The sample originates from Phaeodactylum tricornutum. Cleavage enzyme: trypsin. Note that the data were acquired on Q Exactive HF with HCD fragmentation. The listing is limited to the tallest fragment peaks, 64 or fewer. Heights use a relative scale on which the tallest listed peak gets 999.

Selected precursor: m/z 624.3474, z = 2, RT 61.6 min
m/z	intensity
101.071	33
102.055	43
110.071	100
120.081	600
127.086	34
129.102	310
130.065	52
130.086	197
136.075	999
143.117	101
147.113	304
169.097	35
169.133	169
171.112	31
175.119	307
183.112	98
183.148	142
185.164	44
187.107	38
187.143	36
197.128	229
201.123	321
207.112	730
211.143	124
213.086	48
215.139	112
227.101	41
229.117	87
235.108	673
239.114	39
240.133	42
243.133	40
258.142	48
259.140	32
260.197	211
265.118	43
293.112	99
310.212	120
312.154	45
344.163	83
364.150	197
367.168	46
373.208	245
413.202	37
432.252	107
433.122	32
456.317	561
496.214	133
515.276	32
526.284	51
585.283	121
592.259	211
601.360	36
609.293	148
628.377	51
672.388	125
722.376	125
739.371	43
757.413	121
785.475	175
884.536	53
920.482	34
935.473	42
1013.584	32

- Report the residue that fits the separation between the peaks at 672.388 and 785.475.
  A difference of 113.087 is observed; it matches leucine or isoleucine (L/I), residue mass 113.084.

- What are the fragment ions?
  {"147.11": "y1", "260.20": "y2", "456.32": "y4", "672.39": "y6", "785.48": "y7", "884.54": "y8", "1013.58": "y9", "235.11": "b2", "364.15": "b3", "129.10": "y1-H2O", "130.09": "y1-NH3", "207.11": "a2", "169.13": "PV-CO internal", "187.14": "LT-CO internal", "197.13": "PV internal", "201.12": "EV-CO internal", "213.09": "DP internal", "215.14": "LT internal", "229.12": "EV internal", "265.12": "YE-CO internal", "293.11": "YE internal", "310.21": "PVL internal", "312.15": "DPV internal", "413.20": "TDPV internal", "102.06": "imm. E", "136.08": "imm. Y"}

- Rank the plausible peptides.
  AYEVLTDPVLK [secure]